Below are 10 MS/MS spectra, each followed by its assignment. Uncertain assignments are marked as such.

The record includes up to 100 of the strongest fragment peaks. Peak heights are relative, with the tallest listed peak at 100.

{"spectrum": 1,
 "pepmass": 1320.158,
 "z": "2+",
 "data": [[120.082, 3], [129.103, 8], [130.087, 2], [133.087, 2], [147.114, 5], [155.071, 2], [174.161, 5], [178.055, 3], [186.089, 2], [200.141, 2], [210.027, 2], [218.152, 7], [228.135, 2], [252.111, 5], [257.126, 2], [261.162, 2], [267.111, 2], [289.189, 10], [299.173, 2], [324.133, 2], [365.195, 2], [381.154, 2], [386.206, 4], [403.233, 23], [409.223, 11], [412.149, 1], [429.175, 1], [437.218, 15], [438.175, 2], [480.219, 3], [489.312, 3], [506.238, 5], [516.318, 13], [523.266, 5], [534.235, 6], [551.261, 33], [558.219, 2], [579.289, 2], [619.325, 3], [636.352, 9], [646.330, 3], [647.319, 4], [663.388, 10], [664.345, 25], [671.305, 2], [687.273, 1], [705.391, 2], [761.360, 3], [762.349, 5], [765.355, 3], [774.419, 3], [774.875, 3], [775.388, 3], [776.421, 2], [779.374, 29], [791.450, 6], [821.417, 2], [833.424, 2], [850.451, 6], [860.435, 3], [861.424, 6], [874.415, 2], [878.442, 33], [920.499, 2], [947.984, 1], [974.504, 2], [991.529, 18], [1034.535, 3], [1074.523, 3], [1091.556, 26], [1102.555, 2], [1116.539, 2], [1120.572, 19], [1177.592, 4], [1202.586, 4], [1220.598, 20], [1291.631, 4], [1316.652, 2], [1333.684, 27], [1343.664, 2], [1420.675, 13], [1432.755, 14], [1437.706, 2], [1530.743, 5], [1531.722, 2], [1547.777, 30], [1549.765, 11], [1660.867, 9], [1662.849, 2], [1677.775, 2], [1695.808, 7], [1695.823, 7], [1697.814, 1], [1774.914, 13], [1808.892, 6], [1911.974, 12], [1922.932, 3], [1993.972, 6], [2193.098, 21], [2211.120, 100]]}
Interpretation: VANC(cam)SLGTATIISENLNNEVMMKK selected as M+2 (prob. 75%)
Neutral mass: 2638.301 Da (M+2 peak)
What each peak is: 130.087 y1-NH3, 147.114 y1, 619.325 y5-NH3, 636.352 y5, 775.388 y13^2, 861.424 y7-H2O, 874.415 b9, 1202.586 y10-H2O, 1220.598 y10, 1531.722 b15, 1549.765 y13, 1662.849 y14, 2193.098 y20

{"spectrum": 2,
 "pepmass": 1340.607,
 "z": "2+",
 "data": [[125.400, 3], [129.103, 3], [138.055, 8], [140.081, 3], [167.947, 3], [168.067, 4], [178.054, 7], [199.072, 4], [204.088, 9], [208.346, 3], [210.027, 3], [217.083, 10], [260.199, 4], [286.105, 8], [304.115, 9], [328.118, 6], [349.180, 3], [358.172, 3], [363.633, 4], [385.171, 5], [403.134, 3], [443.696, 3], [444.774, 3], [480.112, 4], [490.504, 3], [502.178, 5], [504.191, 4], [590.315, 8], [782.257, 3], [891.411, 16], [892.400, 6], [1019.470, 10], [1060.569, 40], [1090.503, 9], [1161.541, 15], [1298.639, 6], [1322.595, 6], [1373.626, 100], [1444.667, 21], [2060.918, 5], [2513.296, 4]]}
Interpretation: SESESVSATEDLAPDAAQGEDNSEIK selected as M+1 (prob. 90%)
PTMs: none
Chemical formula: C107H171N29O51
Source protein: Bridging integrator 2 (BIN2, Q9UBW5)
Neutral mass: 2679.199 Da (M+1 peak)
What each peak is: 129.103 y1-H2O, 199.072 b2-H2O, 217.083 b2, 260.199 y2, 286.105 b3-H2O, 304.115 b3, 502.178 b5-H2O, 590.315 y5, 891.411 y8, 892.400 y17-H2O^2, 1019.470 y9, 1090.503 y10, 1161.541 y11, 1373.626 y13, 1444.667 y14, 2060.918 y20

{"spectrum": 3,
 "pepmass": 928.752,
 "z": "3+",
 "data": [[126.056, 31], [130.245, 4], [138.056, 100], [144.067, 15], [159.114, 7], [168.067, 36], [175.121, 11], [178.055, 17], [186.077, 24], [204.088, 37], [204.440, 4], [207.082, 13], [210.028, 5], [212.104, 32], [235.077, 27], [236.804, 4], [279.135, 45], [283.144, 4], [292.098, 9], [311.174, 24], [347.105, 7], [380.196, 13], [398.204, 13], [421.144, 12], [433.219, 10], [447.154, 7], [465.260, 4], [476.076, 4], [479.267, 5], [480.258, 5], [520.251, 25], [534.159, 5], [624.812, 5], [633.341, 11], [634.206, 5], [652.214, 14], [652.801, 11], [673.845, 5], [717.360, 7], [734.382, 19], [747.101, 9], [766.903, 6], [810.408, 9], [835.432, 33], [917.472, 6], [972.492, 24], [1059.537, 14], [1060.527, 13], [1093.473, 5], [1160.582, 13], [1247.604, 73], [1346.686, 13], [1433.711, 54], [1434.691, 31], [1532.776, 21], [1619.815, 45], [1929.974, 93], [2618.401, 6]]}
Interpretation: M(ox)SDNDDIEVESDADKRAHHNALER selected as M+1 (prob. 60%)
Neutral mass: 2783.234 Da (M+1 peak)
What each peak is: 175.121 y1, 207.082 a2, 235.077 b2, 673.845 y11^2, 766.903 y13^2, 810.408 y14^2, 1346.686 y11, 1532.776 y13, 1619.815 y14

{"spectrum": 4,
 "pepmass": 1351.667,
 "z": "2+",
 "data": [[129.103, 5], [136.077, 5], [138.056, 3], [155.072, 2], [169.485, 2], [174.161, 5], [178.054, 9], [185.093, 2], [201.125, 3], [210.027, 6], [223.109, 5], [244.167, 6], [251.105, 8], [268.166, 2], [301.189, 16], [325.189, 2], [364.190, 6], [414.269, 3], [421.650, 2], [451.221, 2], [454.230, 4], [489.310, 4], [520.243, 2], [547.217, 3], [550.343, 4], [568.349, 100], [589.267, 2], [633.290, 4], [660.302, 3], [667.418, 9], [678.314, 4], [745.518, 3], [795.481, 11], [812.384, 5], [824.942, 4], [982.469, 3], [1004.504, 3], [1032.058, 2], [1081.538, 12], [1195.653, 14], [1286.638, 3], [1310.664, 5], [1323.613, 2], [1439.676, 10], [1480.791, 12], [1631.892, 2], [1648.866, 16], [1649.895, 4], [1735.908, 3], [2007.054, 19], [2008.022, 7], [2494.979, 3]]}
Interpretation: SYLSSSAPSSSPAGLDGSQQGAVPGLGPK (prob. 99%)
PTMs: none
Chemical formula: C115H184N32O43
Source protein: LIM domain-containing protein 1 (LIMD1, Q9UGP4)
Neutral mass: 2701.319 Da
What each peak is: 129.103 y1-H2O, 136.077 imm(Y), 185.093 internal PS, 201.125 internal LS, 223.109 a2, 244.167 y2, 251.105 b2, 268.166 internal AVP, 301.189 y3, 325.189 internal GAVP, 364.190 b3, 414.269 y4, 451.221 b4, 454.230 internal PAGLD, 520.243 b5-H2O, 568.349 y6, 667.418 y7, 678.314 b7-H2O, 795.481 y9, 824.942 y18^2, 1195.653 y13, 1310.664 y14, 1480.791 y16, 1648.866 y18, 1735.908 y19

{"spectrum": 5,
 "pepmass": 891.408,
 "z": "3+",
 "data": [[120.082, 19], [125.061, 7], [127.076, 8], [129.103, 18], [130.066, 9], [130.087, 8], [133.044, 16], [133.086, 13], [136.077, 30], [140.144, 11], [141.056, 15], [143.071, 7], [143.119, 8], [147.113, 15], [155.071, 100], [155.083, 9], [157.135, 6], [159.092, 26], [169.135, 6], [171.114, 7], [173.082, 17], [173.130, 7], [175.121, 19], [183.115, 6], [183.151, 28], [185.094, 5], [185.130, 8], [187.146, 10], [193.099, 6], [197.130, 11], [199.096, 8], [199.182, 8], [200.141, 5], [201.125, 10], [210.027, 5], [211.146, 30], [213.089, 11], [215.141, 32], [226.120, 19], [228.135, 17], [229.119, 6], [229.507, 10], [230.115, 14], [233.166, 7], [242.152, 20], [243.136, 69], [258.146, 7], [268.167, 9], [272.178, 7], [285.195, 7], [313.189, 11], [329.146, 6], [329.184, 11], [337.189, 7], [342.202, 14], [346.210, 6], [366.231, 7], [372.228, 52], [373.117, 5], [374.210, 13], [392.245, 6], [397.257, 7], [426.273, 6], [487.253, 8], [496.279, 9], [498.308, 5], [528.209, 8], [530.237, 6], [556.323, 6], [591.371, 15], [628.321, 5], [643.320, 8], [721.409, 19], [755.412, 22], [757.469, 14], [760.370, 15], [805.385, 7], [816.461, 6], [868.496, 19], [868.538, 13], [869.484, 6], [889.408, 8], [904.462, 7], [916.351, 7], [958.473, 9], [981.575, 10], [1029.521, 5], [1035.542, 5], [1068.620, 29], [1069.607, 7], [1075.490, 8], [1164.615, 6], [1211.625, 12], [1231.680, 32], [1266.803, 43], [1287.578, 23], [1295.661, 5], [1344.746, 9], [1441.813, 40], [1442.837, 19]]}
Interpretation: ALGALVDSC(cam)APGLC(cam)PDWESWDPQK (prob. 99%)
PTMs: carbamidomethylation on C9 and carbamidomethylation on C14
Chemical formula: C117H174N30O38S2
Source protein: Filamin-B (FLNB, O75369)
Neutral mass: 2671.202 Da
What each peak is: 129.103 y1-H2O, 130.087 y1-NH3, 133.044 imm(C(cam)), 147.113 y1, 157.135 a2, 159.092 imm(W), 185.130 b2, 242.152 b3, 258.146 y2-NH3, 285.195 a4, 313.189 b4, 372.228 y3, 426.273 b5, 487.253 y4, 760.370 y6, 889.408 y7, 958.473 b10, 1075.490 y8, 1287.578 y10

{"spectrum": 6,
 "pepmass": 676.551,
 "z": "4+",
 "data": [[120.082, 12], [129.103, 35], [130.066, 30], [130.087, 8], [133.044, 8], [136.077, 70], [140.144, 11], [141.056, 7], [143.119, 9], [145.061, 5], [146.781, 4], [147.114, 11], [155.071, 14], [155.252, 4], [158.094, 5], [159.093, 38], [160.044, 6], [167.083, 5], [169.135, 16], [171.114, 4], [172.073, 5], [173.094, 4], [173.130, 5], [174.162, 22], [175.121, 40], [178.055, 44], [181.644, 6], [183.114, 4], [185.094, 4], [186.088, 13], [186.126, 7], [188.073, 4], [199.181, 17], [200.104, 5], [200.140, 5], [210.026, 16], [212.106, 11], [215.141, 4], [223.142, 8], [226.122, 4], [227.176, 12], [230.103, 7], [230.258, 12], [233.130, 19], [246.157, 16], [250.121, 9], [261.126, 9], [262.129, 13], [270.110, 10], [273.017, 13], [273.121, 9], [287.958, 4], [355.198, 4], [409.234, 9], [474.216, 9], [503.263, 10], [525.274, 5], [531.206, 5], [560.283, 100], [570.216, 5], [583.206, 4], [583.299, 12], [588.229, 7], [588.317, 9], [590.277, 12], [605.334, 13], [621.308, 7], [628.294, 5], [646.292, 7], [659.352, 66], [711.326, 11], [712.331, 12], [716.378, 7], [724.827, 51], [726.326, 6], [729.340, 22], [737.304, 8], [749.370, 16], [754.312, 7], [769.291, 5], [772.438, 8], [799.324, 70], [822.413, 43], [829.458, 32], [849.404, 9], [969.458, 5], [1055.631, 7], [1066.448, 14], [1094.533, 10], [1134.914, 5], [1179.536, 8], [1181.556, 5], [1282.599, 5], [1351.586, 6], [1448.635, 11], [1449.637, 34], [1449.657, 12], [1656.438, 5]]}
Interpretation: SPC(cam)WGPNPVPYPGDLGC(cam)HESSPHR (prob. 99%)
PTMs: carbamidomethylation on C3 and carbamidomethylation on C17
Chemical formula: C117H167N35O36S2
Source protein: Keratinocyte proline-rich protein (KPRP, Q5T749)
Neutral mass: 2702.175 Da
What each peak is: 133.044 imm(C(cam)), 136.077 imm(Y), 158.094 y1-NH3, 159.093 imm(W), 167.083 b2-H2O, 175.121 y1, 185.094 b2, 270.110 internal PGD, 409.234 y3, 531.206 b4, 570.216 b5-H2O, 583.299 y5, 588.229 b5, 590.277 y10^2, 712.331 y6, 724.827 y13^2, 799.324 b7, 849.404 y7, 1066.448 y9, 1179.536 y10, 1351.586 y12, 1448.635 y13

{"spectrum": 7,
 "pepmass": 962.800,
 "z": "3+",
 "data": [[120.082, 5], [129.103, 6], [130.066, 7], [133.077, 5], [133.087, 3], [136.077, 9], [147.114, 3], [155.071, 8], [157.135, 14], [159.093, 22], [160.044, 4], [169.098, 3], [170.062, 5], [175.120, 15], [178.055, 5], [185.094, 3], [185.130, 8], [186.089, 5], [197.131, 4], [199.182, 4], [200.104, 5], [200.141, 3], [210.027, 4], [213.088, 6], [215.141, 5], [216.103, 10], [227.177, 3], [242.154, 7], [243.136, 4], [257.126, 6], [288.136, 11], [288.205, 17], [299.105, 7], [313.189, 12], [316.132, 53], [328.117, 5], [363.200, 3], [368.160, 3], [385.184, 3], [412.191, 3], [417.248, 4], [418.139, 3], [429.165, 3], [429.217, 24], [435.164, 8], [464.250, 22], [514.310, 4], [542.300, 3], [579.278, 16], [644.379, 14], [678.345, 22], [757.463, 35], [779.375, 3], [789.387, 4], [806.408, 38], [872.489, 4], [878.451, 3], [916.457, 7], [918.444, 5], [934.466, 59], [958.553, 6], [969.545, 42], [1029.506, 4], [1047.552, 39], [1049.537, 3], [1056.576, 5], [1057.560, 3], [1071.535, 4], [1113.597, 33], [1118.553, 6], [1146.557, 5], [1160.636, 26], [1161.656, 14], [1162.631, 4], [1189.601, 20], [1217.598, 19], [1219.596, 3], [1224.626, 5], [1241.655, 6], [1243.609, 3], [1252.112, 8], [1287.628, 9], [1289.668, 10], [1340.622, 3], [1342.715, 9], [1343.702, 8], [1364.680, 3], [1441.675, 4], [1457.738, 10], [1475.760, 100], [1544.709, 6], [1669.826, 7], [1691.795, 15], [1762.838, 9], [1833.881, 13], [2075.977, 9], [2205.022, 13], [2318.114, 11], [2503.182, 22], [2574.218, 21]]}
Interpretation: ALQAGQLENQAAPDDTQGSPDLGAVELR with a sodium ion in place of a proton (+21.982 Da) (unlocalised) (prob. 90%)
Source protein: Serine/threonine-protein kinase N1 (PKN1, Q16512)
Neutral mass: 2885.378 Da
What each peak is: 157.135 a2, 175.120 y1, 185.130 b2, 242.154 internal LGA, 257.126 internal QAG, 288.205 y2, 313.189 b3, 385.184 internal QAGQ, 417.248 y3, 644.379 y6, 757.463 y7, 872.489 y8, 969.545 y9, 1056.576 y10, 1113.597 y11, 1224.626 y12-NH3, 1241.655 y12, 1287.628 y25^2, 1342.715 y13, 1457.738 y14, 1544.709 b15, 1691.795 y16, 1762.838 y17, 1833.881 y18, 2075.977 y20, 2205.022 y21, 2318.114 y22, 2503.182 y24, 2574.218 y25

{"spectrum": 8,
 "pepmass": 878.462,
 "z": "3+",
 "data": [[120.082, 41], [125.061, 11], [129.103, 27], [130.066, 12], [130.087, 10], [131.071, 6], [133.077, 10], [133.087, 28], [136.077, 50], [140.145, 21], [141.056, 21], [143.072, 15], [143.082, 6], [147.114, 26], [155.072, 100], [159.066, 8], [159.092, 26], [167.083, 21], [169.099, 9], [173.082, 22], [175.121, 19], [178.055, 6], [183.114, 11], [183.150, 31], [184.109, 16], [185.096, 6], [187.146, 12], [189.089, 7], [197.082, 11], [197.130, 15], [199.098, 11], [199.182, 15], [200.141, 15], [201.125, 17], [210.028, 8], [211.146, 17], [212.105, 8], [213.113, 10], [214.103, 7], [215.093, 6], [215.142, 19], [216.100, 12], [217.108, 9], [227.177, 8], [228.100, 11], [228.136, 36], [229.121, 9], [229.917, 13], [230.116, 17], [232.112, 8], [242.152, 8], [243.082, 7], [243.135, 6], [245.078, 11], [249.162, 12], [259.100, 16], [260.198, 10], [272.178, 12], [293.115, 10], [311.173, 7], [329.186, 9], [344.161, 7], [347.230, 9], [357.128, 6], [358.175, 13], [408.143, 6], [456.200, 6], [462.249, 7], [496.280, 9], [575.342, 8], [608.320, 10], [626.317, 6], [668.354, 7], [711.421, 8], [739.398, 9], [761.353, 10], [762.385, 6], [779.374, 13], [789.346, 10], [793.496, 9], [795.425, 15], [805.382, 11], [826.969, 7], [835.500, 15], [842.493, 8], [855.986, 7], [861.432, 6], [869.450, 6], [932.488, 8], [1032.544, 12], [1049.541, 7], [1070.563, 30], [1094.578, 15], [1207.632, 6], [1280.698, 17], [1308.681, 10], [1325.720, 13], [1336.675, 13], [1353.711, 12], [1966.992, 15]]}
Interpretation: QMNVGTRPINLEPIFQGYIDSLK (prob. 90%)
PTMs: none
Chemical formula: C118H189N31O35S
Source protein: Keratin, type II cytoskeletal 2 epidermal (KRT2, P35908)
Neutral mass: 2632.364 Da
What each peak is: 120.082 imm(F), 129.103 y1-H2O, 130.087 y1-NH3, 136.077 imm(Y), 147.114 y1, 232.112 a2, 243.082 b2-NH3, 260.198 y2, 347.230 y3, 357.128 b3-NH3, 456.200 b4-NH3, 462.249 y4, 575.342 y5, 668.354 b12-H2O^2, 795.425 y7, 1070.563 y9, 1207.632 b11-NH3, 1280.698 y11, 1336.675 b12-NH3, 1353.711 b12

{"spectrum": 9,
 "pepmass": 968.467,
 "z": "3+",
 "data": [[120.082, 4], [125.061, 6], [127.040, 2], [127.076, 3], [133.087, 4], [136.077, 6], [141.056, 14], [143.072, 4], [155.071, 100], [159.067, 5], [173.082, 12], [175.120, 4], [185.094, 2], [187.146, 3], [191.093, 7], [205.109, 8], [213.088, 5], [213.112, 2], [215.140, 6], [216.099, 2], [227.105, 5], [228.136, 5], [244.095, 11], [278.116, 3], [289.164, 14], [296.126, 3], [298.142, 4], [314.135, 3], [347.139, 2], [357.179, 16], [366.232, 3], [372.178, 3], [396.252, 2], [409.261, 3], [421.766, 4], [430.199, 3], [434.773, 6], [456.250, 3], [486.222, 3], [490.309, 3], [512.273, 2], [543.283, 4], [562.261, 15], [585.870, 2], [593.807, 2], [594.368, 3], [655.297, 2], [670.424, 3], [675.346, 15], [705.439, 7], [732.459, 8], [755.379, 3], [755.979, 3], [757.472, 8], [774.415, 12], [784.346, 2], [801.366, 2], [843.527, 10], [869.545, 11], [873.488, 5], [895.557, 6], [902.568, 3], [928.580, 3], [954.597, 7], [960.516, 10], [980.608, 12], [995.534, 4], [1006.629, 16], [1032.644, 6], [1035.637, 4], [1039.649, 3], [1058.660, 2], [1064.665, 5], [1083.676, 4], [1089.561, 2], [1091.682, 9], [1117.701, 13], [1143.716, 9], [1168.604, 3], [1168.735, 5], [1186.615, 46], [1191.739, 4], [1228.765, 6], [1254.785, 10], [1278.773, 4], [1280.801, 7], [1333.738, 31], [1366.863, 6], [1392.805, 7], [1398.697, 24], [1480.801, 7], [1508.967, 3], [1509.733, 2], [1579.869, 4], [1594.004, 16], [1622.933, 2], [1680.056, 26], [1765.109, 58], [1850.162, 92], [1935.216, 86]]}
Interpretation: DSLNLEEIYNSVQPDPESVVLGTDGGR (prob. 99%)
PTMs: none
Chemical formula: C123H195N33O48
Source protein: SEC23-interacting protein (SEC23IP, Q9Y6Y8)
Neutral mass: 2902.379 Da
What each peak is: 136.077 imm(Y), 175.120 y1, 289.164 y3, 298.142 b3-H2O, 430.199 b4, 543.283 b5, 562.261 y6, 593.807 y12^2, 655.297 b6-NH3, 675.346 y7, 774.415 y8, 784.346 b7-NH3, 801.366 b7, 873.488 y9, 960.516 y10, 1089.561 y11, 1168.604 y12-H2O, 1186.615 y12, 1398.697 y14, 1509.733 y15-NH3

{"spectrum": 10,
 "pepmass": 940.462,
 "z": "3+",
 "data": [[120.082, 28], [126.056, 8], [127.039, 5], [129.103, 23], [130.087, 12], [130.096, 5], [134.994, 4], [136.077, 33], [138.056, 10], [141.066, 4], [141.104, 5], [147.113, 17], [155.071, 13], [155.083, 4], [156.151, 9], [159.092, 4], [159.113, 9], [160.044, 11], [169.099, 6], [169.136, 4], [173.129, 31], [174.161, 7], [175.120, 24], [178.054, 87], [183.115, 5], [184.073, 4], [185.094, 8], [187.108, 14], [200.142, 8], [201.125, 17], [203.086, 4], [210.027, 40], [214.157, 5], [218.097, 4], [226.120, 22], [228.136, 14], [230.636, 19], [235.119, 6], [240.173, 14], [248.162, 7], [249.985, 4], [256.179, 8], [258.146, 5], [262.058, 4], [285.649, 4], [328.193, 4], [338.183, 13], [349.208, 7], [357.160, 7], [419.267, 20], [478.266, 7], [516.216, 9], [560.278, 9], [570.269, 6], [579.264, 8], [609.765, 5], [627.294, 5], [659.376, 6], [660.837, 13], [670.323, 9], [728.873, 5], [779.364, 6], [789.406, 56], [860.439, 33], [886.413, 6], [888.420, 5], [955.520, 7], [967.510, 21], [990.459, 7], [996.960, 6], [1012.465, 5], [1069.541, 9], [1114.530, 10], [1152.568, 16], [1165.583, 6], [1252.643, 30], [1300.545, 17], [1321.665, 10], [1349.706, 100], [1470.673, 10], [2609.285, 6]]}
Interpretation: SIGPAESHPHTPQMPPSTPSSSFLTTK (prob. 90%)
PTMs: none
Chemical formula: C123H191N33O41S
Source protein: Gamma-interferon-inducible protein 16 (IFI16, Q16666)
Neutral mass: 2818.364 Da
What each peak is: 120.082 imm(F), 129.103 y1-H2O, 130.087 y1-NH3, 147.113 y1, 173.129 a2, 183.115 b2-H2O, 201.125 b2, 226.120 internal GPA, 248.162 y2, 258.146 b3, 349.208 y3, 357.160 internal PQM, 670.323 b13^2, 779.364 b8, 967.510 y9, 1114.530 b11, 1252.643 y12, 1349.706 y13, 1470.673 b14

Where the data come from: The analysed material came from Homo sapiens. Proximity-labelling proteomics to find proteins interacting with the Kv1.3 potassium channel in Jurkat T cells. TurboID was fused to the N or C terminus of Kv1.3, or to a C-terminal fusion lacking the PDZ-binding motif, and stably expressed. Biotinylated proteins (streptavidin pull-down) and whole-cell proteomes were compared with untransduced control cells (n=3 per group). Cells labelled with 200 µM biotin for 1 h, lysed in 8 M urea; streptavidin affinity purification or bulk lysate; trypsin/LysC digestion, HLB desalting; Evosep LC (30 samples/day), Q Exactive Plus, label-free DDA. The digest was prepared with trypsin. The software merged each recognised isotope cluster into one peak at charge 1.